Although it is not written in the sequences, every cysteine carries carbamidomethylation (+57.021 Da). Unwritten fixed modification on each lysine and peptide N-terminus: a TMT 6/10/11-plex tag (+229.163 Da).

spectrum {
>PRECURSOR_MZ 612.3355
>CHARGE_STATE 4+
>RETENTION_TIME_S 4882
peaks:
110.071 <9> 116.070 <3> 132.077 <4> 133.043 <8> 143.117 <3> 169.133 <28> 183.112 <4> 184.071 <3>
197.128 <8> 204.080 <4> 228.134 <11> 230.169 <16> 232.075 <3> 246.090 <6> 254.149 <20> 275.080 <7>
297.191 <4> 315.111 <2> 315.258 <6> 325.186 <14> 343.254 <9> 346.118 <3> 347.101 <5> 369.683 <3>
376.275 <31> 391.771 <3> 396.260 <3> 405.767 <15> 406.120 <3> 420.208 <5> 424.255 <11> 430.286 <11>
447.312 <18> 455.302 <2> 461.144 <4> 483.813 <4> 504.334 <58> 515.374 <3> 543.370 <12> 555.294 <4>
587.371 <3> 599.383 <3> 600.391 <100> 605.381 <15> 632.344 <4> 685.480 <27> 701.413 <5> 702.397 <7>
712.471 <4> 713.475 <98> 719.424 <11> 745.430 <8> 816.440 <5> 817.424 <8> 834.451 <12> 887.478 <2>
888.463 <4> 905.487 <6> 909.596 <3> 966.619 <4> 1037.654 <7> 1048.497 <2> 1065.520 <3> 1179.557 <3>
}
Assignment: ISLGLPVGAVMNCADNTGAK
P(correct): 0.99
Modified residues: only the fixed ones; Molecular formula: C99[13C]8H182N26[15N]2O32S2; Calculated monoisotopic mass: 2445.3125 Da; Matched intensity: 88%; Cleavages seen: 17 of 19; Observed mass: 2445.313 Da
Annotation: 376.28 = y1, 447.31 = y2, 504.33 = y3, 605.38 = y4, 719.42 = y5, 834.45 = y6, 905.49 = y7, 1065.52 = y8, 1179.56 = y9, 343.25 = b1, 430.29 = b2, 543.37 = b3, 600.39 = b4, 713.48 = b5, 909.60 = b7, 966.62 = b8, 1037.65 = b9, 587.37 = y4-H2O, 701.41 = y5-H2O, 702.40 = y5-NH3, 816.44 = y6-H2O, 817.42 = y6-NH3, 887.48 = y7-H2O, 888.46 = y7-NH3, 1048.50 = y8-NH3, 315.26 = a1, 515.37 = a3, 685.48 = a5, 169.13 = internal PV-CO, 197.13 = internal PV, 204.08 = internal CA-CO, 228.13 = internal VGA, 232.08 = internal CA, 246.09 = internal MN, 254.15 = internal PVG, 275.08 = internal NC, 325.19 = internal PVGA, 346.12 = internal NCA, 347.10 = internal CAD, 406.12 = internal MNC, 424.26 = internal PVGAV, 461.14 = internal NCAD, 555.29 = internal PVGAVM, 133.04 = imm(C(cam)), 230.17 = cleaved tag

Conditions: The biological material was derived from Drosophila melanogaster. The sample: material: embryos; time: 18-24 h after egg laying; extract: anti-HA immunoprecipitation; mixed conditions: BRWD3-HA IP and Oregon-R control IP, 3 replicates each. The proteins underwent trypsin digestion. The peptide ions were fragmented by HCD; the mass spectrometer was Orbitrap Fusion.